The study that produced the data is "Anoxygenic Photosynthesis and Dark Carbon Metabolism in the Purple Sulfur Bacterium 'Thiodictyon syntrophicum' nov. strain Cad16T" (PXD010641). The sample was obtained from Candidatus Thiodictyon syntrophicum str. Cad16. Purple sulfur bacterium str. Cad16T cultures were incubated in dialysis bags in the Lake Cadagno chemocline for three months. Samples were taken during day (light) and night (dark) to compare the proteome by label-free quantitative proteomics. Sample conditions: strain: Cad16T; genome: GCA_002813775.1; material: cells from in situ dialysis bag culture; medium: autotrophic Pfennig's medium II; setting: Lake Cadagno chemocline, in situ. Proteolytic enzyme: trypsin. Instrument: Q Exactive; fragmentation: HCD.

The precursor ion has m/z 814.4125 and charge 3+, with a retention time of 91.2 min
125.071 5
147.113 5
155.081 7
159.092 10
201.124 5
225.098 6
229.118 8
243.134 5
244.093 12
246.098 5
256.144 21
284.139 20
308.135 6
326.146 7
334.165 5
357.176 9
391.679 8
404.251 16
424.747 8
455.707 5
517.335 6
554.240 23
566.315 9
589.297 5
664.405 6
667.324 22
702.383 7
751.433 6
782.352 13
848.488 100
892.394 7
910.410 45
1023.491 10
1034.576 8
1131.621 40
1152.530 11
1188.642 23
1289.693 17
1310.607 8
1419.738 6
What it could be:
  HSTPMLDQLETGPWPSFISGIK, 99%
Intensity explained: 96%
Backbone bonds with an ion: 17 of 21
Protein match: Dissimilatory-type sulfite reductase subunit alpha (THSYN_22545, A0A2K8UCY6)
Organism: Candidatus Thiodictyon
Observed mass: 2440.216 Da
Order not shown by the fragments: H1-S2, P4-M5, S19-I21
Interpreted peaks: 147.113 [y1]; 155.081 [GP internal]; 159.092 [W immonium]; 201.124 [IS internal]; 225.098 [b2]; 229.118 [LD internal]; 243.134 [LE internal]; 244.093 [DQ internal]; 256.144 [PW-CO internal]; 284.139 [PW internal]; 308.135 [b3-H2O]; 326.146 [b3]; 334.165 [b6^2+]; 357.176 [LDQ internal]; 391.679 [b7^2+]; 404.251 [y4]; 424.747 [y8^2+]; 455.707 [b8^2+]; 517.335 [y5]; 554.240 [b5]; 566.315 [y10^2+]; 589.297 [PSFISG internal]; 664.405 [y6]; 667.324 [b6]; 751.433 [y7]; 782.352 [b7]; 848.488 [y8]; 892.394 [b8-H2O]; 910.410 [b8]; 1023.491 [b9]; 1034.576 [y9]; 1131.621 [y10]; 1152.530 [b10]; 1188.642 [y11]; 1289.693 [y12]; 1310.607 [b12]